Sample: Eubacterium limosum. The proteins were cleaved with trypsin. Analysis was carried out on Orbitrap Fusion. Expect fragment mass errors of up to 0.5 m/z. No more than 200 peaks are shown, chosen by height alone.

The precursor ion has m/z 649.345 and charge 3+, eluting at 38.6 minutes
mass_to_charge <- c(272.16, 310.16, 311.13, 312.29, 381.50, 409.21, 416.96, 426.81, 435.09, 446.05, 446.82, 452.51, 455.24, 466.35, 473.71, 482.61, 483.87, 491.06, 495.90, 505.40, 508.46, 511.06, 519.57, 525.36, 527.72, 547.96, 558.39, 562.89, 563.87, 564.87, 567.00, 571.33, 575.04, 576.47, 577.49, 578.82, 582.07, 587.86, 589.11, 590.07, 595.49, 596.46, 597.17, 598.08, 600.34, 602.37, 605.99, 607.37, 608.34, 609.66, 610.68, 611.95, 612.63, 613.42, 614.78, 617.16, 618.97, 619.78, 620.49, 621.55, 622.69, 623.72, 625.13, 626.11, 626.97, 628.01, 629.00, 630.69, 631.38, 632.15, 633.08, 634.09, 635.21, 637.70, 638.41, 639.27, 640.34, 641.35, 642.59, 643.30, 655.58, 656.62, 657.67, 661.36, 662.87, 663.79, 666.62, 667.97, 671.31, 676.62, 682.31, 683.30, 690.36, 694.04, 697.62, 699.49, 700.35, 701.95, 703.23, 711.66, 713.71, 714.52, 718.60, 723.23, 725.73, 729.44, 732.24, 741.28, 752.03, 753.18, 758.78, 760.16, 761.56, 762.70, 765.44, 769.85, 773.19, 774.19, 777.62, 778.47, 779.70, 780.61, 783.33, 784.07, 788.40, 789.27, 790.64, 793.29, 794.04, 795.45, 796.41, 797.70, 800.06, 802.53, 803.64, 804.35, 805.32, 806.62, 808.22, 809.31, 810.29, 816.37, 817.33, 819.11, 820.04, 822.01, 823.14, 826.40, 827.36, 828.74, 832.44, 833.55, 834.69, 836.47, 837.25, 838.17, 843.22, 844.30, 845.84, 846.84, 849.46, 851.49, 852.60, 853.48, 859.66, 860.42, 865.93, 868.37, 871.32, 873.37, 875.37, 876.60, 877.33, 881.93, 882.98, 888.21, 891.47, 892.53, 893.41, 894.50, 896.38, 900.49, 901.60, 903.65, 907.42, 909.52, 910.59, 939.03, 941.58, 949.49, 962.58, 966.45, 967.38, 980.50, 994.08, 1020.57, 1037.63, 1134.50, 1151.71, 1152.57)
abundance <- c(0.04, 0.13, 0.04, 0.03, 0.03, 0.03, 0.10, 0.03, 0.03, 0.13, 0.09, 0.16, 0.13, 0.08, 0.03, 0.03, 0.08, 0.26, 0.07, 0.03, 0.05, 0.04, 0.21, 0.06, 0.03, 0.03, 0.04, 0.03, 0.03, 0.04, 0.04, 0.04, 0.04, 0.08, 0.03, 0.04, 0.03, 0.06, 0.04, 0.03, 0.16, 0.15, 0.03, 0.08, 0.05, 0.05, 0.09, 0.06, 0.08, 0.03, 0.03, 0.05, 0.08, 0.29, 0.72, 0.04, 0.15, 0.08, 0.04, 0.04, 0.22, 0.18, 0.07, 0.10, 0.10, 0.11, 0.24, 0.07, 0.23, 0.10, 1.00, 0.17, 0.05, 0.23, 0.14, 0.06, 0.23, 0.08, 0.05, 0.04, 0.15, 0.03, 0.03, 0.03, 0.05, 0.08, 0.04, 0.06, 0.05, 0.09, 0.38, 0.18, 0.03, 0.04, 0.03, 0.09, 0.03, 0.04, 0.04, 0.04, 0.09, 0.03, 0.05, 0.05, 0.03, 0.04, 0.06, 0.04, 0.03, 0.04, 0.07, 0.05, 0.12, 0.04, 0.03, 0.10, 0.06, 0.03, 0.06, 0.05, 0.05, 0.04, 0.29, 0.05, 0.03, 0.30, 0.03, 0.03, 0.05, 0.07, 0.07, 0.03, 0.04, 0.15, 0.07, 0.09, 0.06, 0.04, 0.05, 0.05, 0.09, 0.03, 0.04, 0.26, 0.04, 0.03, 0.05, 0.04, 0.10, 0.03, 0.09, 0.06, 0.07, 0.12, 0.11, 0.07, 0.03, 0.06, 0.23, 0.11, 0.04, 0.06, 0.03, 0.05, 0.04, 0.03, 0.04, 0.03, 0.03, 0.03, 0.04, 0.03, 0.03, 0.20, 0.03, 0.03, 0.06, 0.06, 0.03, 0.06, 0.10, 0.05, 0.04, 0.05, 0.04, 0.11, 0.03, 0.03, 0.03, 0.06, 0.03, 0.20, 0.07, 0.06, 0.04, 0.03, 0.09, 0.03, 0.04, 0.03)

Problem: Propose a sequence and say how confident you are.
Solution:
  DPVNVLGTIAGNISEGVYK (99%)

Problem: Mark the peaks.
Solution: 633.08 [b13++] | 682.31 [y6] | 819.11 [b17++] | 491.06 [b10++] | 519.57 [y10++ or b11++] | 966.45 [y9] | 683.30 [y6 isotope] | 638.41 [b6] | 455.24 [b9++ or y8++] | 310.16 [y2] | 909.52 [y8 or b9] | 1037.63 [b11 or y10] | 676.62 [b14++] | 466.35 [y4] | 483.87 [y9++] | 967.38 [y9 isotope] | 795.45 [y7] | 980.50 [b10] | 639.27 [b6 isotope]

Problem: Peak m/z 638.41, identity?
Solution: The peak at m/z 638.41 is the ion b6, which here means the first 6 residues (DPVNVL), charge 1+.

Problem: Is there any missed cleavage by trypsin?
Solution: No missed cleavages.